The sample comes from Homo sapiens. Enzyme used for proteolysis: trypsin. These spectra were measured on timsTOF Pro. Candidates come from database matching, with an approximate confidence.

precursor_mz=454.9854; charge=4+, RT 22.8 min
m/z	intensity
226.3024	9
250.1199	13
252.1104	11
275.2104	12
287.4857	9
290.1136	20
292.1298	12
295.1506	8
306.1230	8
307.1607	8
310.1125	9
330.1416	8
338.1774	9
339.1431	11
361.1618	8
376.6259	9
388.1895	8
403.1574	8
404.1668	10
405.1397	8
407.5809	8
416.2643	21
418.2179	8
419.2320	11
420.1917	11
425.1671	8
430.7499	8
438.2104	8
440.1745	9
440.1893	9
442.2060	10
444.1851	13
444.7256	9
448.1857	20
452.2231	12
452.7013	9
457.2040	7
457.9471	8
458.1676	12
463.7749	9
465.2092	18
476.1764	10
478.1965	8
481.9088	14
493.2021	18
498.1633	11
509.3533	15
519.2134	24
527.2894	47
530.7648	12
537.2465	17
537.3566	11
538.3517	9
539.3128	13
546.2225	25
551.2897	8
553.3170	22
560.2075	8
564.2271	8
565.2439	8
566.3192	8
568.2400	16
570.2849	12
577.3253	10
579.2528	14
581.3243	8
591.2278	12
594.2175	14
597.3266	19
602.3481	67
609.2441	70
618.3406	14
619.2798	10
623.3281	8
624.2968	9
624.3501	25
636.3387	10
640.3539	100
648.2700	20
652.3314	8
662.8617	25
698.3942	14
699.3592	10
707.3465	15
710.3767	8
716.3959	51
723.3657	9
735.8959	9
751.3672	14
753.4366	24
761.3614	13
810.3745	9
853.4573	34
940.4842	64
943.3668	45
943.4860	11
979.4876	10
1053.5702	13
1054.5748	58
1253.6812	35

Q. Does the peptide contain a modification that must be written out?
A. The answer is no.

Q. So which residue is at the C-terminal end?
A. Lysine [K].

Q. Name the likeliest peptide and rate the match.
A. ASGNYATVISHNPETKK, 99%

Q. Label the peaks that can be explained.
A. y2 = 275.2104, b4 = 330.1416, int SHN = 339.1431, y7-H2O 2+ = 418.2179, int ISHN = 452.2231, a5 = 465.2092, b5-NH3 = 476.1764, b5 = 493.2021, y9 2+ = 527.2894, b6-H2O = 546.2225, y5 = 602.3481, y11-H2O 2+ = 618.3406, b7-NH3 = 648.2700, y12 2+ = 662.8617, y6-H2O = 698.3942, y6-NH3 = 699.3592, y6 = 716.3959, y13-NH3 2+ = 735.8959, y7 = 853.4573, y8 = 940.4842, y9 = 1053.5702, y11 = 1253.6812

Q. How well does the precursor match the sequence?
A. The computed m/z is 454.9852; the error is therefore +0.5 ppm.

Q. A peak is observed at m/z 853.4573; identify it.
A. The identity of the m/z 853.4573 peak is y7: the last 7 residues (HNPETKK), charge 1+.

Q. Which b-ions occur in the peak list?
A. b4 and b5.